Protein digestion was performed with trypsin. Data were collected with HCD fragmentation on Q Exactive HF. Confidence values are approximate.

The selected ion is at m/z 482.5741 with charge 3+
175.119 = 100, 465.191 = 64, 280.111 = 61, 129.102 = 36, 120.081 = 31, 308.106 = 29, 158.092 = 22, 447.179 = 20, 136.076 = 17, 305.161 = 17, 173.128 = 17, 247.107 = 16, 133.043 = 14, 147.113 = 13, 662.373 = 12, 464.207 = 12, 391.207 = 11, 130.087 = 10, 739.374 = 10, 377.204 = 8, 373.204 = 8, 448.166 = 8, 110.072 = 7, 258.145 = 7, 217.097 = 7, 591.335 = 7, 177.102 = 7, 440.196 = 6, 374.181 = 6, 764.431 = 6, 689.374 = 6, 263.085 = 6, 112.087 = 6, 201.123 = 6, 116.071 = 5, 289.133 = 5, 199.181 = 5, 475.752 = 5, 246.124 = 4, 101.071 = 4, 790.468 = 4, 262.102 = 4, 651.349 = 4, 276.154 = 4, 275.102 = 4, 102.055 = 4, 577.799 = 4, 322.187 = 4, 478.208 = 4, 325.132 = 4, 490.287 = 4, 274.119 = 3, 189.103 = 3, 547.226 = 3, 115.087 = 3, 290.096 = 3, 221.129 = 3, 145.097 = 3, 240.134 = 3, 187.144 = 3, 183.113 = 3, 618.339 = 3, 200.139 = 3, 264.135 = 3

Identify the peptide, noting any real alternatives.
#1 QYGFC[Carbamidomethyl]KATLTEK, probability 99%

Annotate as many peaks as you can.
{"147.113": "y1", "276.154": "y2", "377.204": "y3", "189.103": "y3^2+", "490.287": "y4", "591.335": "y5", "662.373": "y6", "790.468": "y7", "475.752": "y8^2+", "577.799": "y10^2+", "129.102": "y1-H2O", "130.087": "y1-NH3", "258.145": "y2-H2O", "274.119": "b2-H2O", "275.102": "b2-NH3", "478.208": "b4-H2O", "101.071": "a1", "264.135": "a2", "102.055": "imm E", "120.081": "imm F", "133.043": "imm C(cam)", "136.076": "imm Y"}

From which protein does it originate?
Alpha-2-HS-glycoprotein (AHSG, A0A452RLE3, Ursus americanus), residues 153 to 164; the same sequence is also encoded elsewhere (other genes: 1).

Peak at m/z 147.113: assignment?
The m/z 147.113 peak is y1, meaning the last residue (K), charge 1+.